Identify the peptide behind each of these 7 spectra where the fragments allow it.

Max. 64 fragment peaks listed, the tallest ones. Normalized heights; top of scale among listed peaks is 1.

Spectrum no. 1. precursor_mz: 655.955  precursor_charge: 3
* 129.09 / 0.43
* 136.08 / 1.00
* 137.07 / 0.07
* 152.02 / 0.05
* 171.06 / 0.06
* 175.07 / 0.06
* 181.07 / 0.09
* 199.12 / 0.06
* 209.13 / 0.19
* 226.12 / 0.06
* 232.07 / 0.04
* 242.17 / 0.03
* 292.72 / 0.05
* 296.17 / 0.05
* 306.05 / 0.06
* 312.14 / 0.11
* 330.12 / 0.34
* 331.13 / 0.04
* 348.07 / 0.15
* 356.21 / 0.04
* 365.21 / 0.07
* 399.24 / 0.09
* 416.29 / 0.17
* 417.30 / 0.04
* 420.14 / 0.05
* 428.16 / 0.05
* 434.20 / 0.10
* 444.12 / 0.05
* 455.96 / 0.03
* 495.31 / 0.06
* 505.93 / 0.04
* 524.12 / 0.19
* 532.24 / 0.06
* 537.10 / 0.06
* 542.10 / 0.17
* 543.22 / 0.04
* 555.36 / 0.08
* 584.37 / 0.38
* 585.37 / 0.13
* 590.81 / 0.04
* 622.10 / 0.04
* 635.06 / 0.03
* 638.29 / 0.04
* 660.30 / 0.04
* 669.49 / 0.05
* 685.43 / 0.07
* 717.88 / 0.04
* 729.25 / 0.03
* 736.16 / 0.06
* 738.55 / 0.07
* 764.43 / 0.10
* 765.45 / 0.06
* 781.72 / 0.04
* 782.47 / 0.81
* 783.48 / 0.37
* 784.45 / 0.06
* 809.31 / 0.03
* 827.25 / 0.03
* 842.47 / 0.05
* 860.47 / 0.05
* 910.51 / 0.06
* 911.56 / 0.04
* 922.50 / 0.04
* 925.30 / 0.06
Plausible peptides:
  HASS(+79.97)S(+79.97)PESLKPTPAPGSR	0.65
  HASSS(+79.97)PES(+79.97)LKPTPAPGSR	0.10
  HASS(+79.97)SPES(+79.97)LKPTPAPGSR	0.10
  HAS(+79.97)SS(+79.97)PESLKPTPAPGSR	0.05
Interpreted peaks, assuming the first:
- 175.07: y1 +R
- 416.29: y4 +PGS
- 584.37: y6 +PA
- 685.43: y7 +T
- 782.47: y8 +P
- 910.51: y9 +K
- 209.13: b2 +HA
- 296.17: b3 +S
- 399.24: y4-NH3
- 764.43: y8-H2O
- 365.21: b4-H3PO4
- 532.24: b5-H3PO4
- 925.30: b8-H2O
- 181.07: a2
- 417.30: y4 isotope
- 585.37: y6 isotope
- 783.48: y8 isotope
- 911.56: y9 isotope

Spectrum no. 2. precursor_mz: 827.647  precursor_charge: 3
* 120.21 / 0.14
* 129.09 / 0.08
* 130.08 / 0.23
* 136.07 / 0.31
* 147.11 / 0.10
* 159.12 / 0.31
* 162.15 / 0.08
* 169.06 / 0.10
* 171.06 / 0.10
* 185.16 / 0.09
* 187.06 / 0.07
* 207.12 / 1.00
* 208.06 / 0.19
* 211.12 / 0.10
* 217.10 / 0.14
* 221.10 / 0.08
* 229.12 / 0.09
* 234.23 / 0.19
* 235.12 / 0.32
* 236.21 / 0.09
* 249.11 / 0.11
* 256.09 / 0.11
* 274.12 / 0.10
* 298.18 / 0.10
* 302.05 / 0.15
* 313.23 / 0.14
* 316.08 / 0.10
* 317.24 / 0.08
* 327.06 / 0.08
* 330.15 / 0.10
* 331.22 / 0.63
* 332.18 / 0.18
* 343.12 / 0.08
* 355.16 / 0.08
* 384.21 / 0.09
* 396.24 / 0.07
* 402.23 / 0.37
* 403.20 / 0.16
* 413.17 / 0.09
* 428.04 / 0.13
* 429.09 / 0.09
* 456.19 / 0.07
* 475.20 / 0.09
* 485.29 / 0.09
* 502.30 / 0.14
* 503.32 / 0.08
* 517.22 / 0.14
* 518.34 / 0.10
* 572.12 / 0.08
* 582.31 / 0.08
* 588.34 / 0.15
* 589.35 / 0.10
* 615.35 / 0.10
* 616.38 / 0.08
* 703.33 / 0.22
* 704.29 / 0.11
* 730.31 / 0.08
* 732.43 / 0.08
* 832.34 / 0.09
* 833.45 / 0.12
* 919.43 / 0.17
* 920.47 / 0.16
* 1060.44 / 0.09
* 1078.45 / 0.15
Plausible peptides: unidentified

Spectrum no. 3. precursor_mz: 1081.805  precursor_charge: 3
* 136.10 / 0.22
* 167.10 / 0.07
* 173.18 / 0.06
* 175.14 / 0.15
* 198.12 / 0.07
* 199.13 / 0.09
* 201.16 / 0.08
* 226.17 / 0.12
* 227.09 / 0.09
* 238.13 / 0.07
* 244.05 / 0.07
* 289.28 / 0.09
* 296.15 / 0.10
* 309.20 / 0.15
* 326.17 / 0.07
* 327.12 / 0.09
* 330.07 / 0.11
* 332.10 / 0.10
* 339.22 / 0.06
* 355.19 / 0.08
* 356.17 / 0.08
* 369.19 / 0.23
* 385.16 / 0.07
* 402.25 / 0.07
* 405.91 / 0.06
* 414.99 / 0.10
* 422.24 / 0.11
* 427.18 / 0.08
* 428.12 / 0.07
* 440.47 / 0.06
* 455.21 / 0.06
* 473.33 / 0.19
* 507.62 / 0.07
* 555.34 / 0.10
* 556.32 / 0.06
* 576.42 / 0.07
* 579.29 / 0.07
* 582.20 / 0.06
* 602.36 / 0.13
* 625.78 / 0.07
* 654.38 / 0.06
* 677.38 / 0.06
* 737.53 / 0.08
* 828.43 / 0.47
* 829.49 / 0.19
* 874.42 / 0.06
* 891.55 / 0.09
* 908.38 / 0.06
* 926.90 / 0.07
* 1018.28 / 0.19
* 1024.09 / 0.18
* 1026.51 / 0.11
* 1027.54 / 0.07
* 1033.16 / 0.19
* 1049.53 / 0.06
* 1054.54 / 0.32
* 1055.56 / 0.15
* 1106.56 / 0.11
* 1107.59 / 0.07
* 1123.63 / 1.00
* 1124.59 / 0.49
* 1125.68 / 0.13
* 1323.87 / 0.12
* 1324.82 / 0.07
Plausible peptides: none found

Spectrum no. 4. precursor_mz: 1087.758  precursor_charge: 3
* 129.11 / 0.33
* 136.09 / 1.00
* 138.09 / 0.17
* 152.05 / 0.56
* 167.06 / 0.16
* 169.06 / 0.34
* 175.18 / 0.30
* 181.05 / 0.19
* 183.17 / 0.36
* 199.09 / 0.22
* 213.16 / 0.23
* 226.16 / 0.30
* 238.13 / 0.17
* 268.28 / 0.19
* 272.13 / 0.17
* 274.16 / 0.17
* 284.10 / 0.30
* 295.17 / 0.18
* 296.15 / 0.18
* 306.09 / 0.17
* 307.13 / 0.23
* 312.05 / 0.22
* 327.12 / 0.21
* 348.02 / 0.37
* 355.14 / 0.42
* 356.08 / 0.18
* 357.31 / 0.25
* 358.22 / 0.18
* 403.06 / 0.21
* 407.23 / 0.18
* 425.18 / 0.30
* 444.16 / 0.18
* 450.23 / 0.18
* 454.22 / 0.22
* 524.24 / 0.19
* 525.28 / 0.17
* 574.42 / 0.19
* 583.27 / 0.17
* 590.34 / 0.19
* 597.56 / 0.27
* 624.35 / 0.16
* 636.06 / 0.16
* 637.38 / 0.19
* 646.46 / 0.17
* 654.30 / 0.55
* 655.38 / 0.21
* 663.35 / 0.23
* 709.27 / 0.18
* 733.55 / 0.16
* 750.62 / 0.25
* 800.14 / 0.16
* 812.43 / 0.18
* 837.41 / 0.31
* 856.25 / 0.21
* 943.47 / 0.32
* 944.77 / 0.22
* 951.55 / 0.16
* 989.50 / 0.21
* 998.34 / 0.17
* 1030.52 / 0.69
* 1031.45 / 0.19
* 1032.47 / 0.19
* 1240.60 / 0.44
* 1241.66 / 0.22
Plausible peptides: unidentified

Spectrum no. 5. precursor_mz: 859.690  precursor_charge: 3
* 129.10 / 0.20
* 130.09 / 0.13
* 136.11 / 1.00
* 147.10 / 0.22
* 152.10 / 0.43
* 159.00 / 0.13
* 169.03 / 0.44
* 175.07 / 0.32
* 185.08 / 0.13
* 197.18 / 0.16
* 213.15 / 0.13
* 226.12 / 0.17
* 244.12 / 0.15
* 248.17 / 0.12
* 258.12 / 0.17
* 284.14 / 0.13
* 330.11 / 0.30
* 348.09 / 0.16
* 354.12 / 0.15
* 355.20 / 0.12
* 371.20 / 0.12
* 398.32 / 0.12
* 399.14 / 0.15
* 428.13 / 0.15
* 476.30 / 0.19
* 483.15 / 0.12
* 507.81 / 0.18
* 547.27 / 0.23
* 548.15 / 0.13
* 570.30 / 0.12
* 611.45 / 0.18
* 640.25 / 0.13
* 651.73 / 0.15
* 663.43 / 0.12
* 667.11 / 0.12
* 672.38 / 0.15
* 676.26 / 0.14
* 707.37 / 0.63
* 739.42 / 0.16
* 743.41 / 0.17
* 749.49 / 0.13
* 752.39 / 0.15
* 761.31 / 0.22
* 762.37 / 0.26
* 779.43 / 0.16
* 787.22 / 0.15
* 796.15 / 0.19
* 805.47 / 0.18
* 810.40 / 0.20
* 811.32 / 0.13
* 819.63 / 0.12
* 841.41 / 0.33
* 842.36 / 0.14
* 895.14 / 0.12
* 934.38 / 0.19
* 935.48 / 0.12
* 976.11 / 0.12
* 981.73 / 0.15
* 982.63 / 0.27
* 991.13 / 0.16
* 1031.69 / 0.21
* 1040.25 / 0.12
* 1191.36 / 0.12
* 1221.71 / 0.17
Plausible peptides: no reliable match

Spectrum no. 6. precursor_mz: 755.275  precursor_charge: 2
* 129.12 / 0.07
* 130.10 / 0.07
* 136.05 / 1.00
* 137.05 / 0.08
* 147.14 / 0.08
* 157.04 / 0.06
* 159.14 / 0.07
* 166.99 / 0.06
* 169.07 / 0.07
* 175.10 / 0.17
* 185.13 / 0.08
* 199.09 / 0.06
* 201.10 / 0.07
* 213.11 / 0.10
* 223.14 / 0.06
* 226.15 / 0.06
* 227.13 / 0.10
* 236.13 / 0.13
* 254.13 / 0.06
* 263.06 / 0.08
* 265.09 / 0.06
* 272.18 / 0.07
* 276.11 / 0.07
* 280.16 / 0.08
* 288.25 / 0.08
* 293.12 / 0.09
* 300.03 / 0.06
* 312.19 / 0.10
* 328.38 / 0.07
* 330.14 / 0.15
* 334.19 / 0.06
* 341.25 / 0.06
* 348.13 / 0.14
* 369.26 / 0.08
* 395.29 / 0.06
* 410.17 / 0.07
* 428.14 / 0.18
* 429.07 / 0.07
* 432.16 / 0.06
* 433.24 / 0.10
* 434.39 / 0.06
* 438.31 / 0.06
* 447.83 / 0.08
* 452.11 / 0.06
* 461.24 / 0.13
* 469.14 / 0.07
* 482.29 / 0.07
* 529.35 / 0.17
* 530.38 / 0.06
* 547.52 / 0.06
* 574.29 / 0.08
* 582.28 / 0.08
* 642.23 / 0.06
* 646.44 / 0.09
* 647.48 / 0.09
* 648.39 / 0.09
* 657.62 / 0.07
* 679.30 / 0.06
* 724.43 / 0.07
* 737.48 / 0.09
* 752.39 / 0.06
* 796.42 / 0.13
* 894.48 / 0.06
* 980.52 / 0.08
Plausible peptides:
  S(+79.97)PS(+79.97)PSPTS(+79.97)PGSLR	0.35
  SPS(+79.97)PS(+79.97)PTS(+79.97)PGSLR	0.30
  S(+79.97)PSPS(+79.97)PTS(+79.97)PGSLR	0.25
Interpreted peaks, assuming the first:
- 175.10: y1 +R
- 288.25: y2 +L
- 529.35: y5 +PGS
- 894.48: y8 +PTS(+79.97)
- 265.09: b2 +S(+79.97)P
- 157.04: y1-H2O
- 679.30: y6-NH3
- 796.42: y8-H3PO4
- 166.99: b2-H3PO4
- 334.19: b3-H3PO4
- 530.38: y5 isotope

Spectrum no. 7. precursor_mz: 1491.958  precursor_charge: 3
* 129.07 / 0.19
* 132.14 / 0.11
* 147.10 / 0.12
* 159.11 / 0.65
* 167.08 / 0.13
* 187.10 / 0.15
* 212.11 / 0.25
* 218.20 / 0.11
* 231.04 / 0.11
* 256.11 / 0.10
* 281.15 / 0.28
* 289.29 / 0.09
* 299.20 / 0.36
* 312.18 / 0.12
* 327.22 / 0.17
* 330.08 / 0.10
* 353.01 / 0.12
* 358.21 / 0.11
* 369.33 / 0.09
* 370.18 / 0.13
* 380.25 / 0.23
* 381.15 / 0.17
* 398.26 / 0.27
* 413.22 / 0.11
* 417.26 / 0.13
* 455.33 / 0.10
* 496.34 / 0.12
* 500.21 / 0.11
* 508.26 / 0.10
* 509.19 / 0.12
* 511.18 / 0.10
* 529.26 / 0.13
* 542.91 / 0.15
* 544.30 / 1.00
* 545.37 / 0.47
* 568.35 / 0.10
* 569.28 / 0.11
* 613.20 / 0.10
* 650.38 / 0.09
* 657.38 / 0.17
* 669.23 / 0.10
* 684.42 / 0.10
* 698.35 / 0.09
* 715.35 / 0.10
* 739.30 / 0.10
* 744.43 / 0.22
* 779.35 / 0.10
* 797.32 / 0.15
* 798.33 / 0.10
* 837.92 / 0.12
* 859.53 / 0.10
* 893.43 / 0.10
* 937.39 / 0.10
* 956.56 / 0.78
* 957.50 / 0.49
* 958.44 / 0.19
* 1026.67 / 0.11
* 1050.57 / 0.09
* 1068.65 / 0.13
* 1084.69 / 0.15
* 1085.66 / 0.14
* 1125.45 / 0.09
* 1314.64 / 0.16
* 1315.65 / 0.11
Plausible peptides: no peptide assigned

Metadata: Organism of origin: Mus musculus. Spectra were acquired on Orbitrap Fusion Lumos. Fragments were measured at unit resolution, so match them within 0.5 m/z.